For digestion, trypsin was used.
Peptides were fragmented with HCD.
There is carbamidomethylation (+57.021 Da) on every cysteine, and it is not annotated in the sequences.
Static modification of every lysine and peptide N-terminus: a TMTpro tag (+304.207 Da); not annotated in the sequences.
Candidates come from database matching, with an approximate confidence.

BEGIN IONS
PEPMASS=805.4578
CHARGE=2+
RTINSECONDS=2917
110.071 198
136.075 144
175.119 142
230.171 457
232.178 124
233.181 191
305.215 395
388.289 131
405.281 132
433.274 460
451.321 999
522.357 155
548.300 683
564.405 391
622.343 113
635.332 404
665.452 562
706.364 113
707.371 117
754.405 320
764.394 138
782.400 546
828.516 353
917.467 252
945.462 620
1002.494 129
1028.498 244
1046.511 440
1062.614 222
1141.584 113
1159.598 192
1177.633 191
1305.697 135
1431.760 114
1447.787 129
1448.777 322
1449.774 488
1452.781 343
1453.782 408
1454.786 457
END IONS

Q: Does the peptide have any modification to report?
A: No, nothing to report.

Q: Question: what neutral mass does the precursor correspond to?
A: In daltons, 1608.901, from (m/z − 1.00728) × 2.

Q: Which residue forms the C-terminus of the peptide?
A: K, that is, lysine.

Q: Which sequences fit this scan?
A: {"QDSFYTLK": 0.99}

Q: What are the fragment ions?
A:
  136.075 immonium Y
  305.215 cleaved tag
  405.281 a1
  433.274 b1
  451.321 y1
  548.300 b2
  564.405 y2
  635.332 b3
  665.452 y3
  754.405 a4
  764.394 b4-H2O
  782.400 b4
  828.516 y4
  917.467 a5
  945.462 b5
  1028.498 b6-H2O
  1046.511 b6
  1062.614 y6
  1141.584 b7-H2O
  1159.598 b7
  1177.633 y7

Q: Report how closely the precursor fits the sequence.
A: The calculated m/z equals 805.4577; accordingly, the error equals +0.1 ppm.

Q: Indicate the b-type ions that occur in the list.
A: b1, b2, b3, b4, b5, b6 and b7.

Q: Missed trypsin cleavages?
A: Zero.